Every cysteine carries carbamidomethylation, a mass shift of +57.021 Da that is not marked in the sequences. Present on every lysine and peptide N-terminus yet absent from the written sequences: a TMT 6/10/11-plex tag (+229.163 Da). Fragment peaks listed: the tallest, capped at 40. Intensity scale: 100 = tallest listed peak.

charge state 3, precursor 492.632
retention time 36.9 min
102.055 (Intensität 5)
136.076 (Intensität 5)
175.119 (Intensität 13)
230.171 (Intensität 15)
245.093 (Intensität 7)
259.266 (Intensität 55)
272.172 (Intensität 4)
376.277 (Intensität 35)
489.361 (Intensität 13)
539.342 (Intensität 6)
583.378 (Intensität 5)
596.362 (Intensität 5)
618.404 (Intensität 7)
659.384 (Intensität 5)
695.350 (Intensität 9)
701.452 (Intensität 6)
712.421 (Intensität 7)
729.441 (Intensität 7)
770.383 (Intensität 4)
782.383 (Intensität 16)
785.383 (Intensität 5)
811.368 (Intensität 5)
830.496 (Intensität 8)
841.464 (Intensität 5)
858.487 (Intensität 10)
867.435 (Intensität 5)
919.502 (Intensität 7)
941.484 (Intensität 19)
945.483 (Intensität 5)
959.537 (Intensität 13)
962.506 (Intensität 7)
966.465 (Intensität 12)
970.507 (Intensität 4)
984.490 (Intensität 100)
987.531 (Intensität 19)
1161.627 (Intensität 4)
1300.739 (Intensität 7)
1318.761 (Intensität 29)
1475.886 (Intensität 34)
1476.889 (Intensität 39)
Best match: RLTEEEIK (prob. 99%)
PTMs: only the fixed ones
Monoisotopic mass: 1474.8761 Da
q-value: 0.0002
Taxon: Bacillus subtilis
Neutral mass: 1474.874 Da
Order taken from the database: R1-E4
Assignments: 1476.889: prec isotope; 376.277: y1; 1475.886: prec; 987.531: b6; 230.171: cleaved tag; 489.361: y2; 959.537: a6; 858.487: b5; 830.496: a5; 712.421: b4-NH3; 729.441: b4; 618.404: y3; 701.452: a4; 841.464: b5-NH3; 102.055: imm. E; 583.378: b3-NH3; 970.507: b6-NH3

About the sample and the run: organism=Bacillus subtilis PY79. Experimental condition: strain: PY79; material: mature spores; extract: high pH reversed-phase peptide fraction; fraction: 2. Peptides were produced with trypsin as the protease. The instrument in this experiment was Orbitrap Fusion.